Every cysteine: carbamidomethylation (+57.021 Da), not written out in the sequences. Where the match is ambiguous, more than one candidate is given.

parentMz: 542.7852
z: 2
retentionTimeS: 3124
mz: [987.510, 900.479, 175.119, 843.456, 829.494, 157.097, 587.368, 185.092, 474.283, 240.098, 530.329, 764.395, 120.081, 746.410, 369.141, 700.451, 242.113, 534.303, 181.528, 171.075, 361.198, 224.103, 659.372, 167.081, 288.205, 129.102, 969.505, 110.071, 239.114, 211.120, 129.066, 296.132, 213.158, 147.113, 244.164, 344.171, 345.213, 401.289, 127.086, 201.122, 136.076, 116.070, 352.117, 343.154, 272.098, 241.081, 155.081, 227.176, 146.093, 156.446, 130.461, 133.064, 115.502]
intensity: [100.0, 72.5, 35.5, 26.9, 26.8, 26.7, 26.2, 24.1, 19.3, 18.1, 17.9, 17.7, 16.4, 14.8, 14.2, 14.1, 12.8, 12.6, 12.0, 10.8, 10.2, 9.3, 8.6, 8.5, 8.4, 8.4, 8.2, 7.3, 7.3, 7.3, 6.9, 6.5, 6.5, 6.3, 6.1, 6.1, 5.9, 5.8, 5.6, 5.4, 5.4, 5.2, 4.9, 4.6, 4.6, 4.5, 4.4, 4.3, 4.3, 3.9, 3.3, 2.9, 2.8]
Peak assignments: {"y1 +R": 175.119, "y2 +L": 288.205, "y3 +L": 401.289, "y4 +E": 530.329, "y5 +E": 659.372, "y6 +S": 746.410, "y7 +P": 843.456, "y8 +G": 900.479, "y9 +S": 987.510, "b2 +PS": 185.092, "b3 +G": 242.113, "y9-H2O": 969.505, "b2-H2O": 167.081, "b3-H2O": 224.103, "a2": 157.097, "internal-GP-CO": 127.086, "internal-GP": 155.081, "internal-LL": 227.176}
Peptide matches: {"PSGPSEELLR": "99%"}
Chemical formula: C46H77N13O17
Matched intensity: 55%
Bonds covered: 9 of 9
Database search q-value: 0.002

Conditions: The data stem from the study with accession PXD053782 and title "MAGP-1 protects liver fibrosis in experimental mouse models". Biological source: Mus musculus. Recorded for this sample: material: liver extracellular matrix scaffold; genotype: wild type (Mfap2+/+ littermate); treatment: carbon tetrachloride (CCl4) injection; time: 8 weeks of CCl4; extract: decellularized insoluble matrix, in-solution digest. The proteins were cleaved with trypsin. The instrument was LTQ Orbitrap Elite, and the fragmentation method was HCD.